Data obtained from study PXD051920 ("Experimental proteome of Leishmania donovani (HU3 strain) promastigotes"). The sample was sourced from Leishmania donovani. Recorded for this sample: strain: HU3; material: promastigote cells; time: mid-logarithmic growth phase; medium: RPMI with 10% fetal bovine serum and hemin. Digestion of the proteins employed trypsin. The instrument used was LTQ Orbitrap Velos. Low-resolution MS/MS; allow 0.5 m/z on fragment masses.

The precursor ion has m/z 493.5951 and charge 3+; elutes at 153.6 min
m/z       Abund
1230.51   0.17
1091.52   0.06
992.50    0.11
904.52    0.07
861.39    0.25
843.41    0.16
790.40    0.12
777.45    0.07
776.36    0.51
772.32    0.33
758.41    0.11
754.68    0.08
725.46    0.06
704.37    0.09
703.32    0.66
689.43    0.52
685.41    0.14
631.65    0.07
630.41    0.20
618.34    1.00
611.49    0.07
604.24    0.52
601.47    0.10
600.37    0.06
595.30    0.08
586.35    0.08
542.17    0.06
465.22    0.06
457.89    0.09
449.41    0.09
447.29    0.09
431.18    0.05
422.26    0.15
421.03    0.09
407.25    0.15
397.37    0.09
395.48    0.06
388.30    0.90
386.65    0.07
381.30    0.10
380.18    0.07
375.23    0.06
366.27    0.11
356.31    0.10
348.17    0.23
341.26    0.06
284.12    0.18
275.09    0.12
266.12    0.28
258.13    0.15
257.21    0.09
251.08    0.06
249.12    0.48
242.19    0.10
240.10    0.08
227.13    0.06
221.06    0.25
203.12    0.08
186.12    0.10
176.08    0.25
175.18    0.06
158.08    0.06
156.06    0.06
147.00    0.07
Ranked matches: {"FTPEEVSAMVLQK": 0.99}
Mods: none
Formula: C66H107N15O21S
Precursor mass error: +10.0 ppm
Explained intensity: 65%
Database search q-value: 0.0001
Stretches of unproven order: F1-T2, P3-E5
Interpreted peaks:
147.00	y1
221.06	a2
249.12	b2
257.21	y2-H2O
258.13	y2-NH3
275.09	y2
386.65	b7-H2O^2+
388.30	y3
422.26	b8-H2O^2+
431.18	b8^2+
600.37	y5-H2O
604.24	b5
618.34	y5
689.43	y6
703.32	b6
704.37	b6 13C
758.41	y7-H2O
772.32	b7-H2O
776.36	y7
777.45	y7 13C
790.40	b7
843.41	b8-H2O
861.39	b8
992.50	b9
1091.52	b10
1230.51	y11